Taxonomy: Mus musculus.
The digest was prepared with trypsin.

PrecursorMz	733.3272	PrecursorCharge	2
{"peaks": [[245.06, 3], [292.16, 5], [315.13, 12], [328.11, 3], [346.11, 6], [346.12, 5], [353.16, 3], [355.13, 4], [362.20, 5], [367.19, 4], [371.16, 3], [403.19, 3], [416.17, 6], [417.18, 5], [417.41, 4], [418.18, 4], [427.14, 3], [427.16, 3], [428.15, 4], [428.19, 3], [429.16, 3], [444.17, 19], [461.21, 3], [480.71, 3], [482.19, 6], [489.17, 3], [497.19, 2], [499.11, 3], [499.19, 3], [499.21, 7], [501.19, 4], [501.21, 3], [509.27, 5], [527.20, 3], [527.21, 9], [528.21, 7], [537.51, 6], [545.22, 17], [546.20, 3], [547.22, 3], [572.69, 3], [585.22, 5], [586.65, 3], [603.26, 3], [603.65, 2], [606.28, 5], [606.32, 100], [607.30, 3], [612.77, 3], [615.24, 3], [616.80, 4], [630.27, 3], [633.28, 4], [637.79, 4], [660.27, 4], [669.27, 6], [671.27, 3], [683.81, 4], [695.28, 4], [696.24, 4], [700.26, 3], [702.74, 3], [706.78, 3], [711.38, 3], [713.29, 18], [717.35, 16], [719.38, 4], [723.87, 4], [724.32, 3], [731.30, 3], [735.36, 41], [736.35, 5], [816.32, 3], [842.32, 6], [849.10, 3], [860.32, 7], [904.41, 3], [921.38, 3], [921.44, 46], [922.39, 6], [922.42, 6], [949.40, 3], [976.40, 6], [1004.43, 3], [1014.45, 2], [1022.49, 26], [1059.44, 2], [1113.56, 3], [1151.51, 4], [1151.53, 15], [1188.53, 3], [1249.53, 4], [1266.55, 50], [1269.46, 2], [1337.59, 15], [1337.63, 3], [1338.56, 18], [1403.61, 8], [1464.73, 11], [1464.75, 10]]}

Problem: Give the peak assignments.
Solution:
b3 315.13
DET-H2O internal 328.11
DET internal 346.12
y4 362.20
PFAS internal 403.19
b4 444.17
y5 509.27
b5-H2O 527.21
b5 545.22
y6 606.32
b6-H2O 713.29
y7-H2O 717.35
parent-H2O++ 724.32
b6 731.30
y7 735.36
b7-H2O 842.32
y8-NH3 904.41
y8 921.44
y9 1022.49
y10 1151.53
y11-NH3 1249.53
y11 1266.55
y12 1337.59

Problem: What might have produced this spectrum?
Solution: {"[Carbamidomethyl]-AADETWEPFASGK": "90%"}

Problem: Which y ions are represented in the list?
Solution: y4, y5, y6, y7, y8, y9, y10, y11 and y12.